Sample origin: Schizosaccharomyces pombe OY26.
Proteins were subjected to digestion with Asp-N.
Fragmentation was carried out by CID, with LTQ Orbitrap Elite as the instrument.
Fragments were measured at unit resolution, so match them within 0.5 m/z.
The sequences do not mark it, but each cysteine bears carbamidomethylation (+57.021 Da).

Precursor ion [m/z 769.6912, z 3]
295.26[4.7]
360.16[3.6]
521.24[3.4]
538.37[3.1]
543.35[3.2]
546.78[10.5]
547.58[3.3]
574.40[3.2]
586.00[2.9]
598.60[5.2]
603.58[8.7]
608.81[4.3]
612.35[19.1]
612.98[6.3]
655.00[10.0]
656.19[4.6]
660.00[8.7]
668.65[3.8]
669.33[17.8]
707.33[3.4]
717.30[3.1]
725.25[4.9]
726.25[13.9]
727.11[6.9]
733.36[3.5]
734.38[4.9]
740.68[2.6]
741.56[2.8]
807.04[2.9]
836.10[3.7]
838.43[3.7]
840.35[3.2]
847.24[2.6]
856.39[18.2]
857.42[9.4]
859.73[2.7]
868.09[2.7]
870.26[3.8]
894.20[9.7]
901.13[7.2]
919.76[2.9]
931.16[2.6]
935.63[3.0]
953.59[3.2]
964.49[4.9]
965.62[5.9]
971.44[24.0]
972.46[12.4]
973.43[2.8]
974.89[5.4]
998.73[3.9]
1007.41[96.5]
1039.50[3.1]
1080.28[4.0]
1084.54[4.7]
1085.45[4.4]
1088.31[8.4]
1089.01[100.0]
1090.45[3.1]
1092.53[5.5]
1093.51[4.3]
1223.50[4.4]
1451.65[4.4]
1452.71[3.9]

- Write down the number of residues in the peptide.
  19 amino acid residues.

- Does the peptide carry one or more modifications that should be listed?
  None.

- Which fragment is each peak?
  1007.41 -> b17 2+, 971.44 -> y8, 612.35 -> b10 2+, 856.39 -> y7, 726.25 -> b12 2+ or b18 3+, 972.46 -> y8 M+1, 546.78 -> b9 2+, 894.20 -> b15 2+, 857.42 -> y7 M+1, 603.58 -> b10-H2O 2+, 660.00 -> b11-H2O 2+, 1088.31 -> b18 2+ or y18-NH3 2+, 901.13 -> y15 2+, 1092.53 -> b9, 964.49 -> b8, 1084.54 -> y9, 295.26 -> y2, 1451.65 -> b12, 1223.50 -> b10, 1093.51 -> b9 M+1, 1452.71 -> b12 M+1, 838.43 -> y7-H2O, 360.16 -> b3, 521.24 -> y4

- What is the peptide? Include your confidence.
  DDEFTRSLQMIDPHTPEYI, probability 0.99

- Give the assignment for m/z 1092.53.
  Peak at m/z 1092.53, assigned b9: the first 9 residues (DDEFTRSLQ), charge 1+.